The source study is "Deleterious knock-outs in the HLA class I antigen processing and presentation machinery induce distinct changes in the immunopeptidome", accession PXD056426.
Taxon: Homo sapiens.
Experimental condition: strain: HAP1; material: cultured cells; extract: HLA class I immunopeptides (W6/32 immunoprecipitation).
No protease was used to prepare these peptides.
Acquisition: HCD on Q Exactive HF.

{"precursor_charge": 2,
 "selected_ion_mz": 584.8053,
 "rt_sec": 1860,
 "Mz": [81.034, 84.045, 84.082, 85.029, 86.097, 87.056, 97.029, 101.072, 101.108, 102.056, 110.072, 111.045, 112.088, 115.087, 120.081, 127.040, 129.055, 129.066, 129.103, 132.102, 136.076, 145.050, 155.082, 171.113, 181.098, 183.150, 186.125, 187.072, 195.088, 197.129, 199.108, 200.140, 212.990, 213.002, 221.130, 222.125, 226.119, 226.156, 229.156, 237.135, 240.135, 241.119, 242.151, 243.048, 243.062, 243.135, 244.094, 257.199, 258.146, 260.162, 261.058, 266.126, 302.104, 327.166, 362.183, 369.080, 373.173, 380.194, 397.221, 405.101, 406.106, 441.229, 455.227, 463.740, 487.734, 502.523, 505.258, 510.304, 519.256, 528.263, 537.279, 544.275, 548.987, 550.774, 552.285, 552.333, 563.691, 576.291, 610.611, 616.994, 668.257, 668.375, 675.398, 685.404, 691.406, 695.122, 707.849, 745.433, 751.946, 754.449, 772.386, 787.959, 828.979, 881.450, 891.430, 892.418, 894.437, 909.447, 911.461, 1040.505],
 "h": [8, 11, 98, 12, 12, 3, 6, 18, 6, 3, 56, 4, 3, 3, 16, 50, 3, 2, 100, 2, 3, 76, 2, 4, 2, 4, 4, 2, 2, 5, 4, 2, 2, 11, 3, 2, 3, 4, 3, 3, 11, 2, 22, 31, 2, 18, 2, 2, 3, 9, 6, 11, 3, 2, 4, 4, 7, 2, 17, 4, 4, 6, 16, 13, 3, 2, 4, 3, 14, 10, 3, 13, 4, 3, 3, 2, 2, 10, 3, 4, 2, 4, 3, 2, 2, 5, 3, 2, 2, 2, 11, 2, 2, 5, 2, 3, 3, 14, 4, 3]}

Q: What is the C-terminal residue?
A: Leucine or isoleucine [L/I].

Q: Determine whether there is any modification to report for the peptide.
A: No.

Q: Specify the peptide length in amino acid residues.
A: It has 10 residues.

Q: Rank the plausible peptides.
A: {"KEDQGTIHQL": "99%"}

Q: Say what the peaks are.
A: y1 = 132.10 | y2 = 260.16 | y3 = 397.22 | y4 = 510.30 | y6 = 668.38 | y8 = 911.46 | y9 = 1040.51 | b2 = 258.15 | b3 = 373.17 | b7 = 772.39 | b8 = 909.45 | b8++ = 455.23 | b9++ = 519.26 | y2-H2O = 242.15 | y2-NH3 = 243.14 | y3-NH3 = 380.19 | y8-NH3 = 894.44 | b2-H2O = 240.14 | b2-NH3 = 241.12 | b8-H2O = 891.43 | b8-NH3 = 892.42 | a1 = 101.11 | a8 = 881.45 | parent-NH3++ = 576.29 | immonium E-H2O = 84.05 | immonium K-NH3 = 84.08 | immonium L/I = 86.10 | immonium Q = 101.07 | immonium E = 102.06 | immonium H = 110.07

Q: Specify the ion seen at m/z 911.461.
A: m/z 911.461 is due to y8, that is, the last 8 residues (DQGTIHQL), charge 1+.